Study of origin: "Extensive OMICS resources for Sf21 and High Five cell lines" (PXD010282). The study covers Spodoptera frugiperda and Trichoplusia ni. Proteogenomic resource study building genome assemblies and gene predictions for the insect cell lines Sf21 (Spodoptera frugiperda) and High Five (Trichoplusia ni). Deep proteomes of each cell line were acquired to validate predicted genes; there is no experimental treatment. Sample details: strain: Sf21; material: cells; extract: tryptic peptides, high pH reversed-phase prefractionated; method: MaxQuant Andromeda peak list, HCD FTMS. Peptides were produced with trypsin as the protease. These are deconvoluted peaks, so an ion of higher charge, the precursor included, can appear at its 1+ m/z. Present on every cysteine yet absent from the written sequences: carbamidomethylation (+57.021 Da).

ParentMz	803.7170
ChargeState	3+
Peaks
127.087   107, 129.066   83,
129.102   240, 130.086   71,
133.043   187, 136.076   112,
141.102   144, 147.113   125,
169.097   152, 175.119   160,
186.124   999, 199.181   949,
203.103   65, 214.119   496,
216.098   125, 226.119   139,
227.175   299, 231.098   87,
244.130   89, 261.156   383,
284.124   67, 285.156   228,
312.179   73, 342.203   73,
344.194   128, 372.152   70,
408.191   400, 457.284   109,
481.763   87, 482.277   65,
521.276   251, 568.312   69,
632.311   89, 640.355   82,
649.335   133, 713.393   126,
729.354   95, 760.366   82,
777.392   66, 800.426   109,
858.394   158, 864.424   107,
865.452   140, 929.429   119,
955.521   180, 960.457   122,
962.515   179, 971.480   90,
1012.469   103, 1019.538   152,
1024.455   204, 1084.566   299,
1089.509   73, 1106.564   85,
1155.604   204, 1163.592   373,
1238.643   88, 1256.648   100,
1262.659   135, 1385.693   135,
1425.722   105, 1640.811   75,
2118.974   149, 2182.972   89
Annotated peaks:
147.113: y1 +K
261.156: y2 +N
408.191: y3 +M(ox)
521.276: y4 +L
649.335: y5 +Q
777.392: y6 +Q
864.424: y7 +S
1024.455: y8 +C
2182.972: y18
227.175: b2 +LL
342.203: b3 +D
713.393: b6 +TNR
955.521: b8 +LE
1084.566: b9 +E
1155.604: b10 +A
1256.648: b11 +T
1385.693: b12 +E
129.102: y1-H2O
130.086: y1-NH3
244.130: y2-NH3
344.194: y3-CH4SO
632.311: y5-NH3
760.366: y6-NH3
800.426: y7-CH4SO
960.457: y8-CH4SO
2118.974: y18-CH4SO
1238.643: b11-H2O
199.181: a2
203.103: TE-CO internal
216.098: TN internal
231.098: TE internal
133.043: immonium C(cam)
Proposed sequence: LLDTNRLEEATECSQQLM(ox)NK (firm)
PTMs: oxidation on M18; Monoisotopic mass: 2408.1312 Da; Error: -0.8 ppm; Explained intensity: 53%; Backbone bonds with an ion: 15 of 19; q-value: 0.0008; Source protein: Probable 26S proteasome non-ATPase regulatory subunit 3 (LOC118273449, A0A2H1X096); Residues: 135-154; Taxon: Spodoptera frugiperda; Order not fixed by the main ion series: T4-R6, L7-E8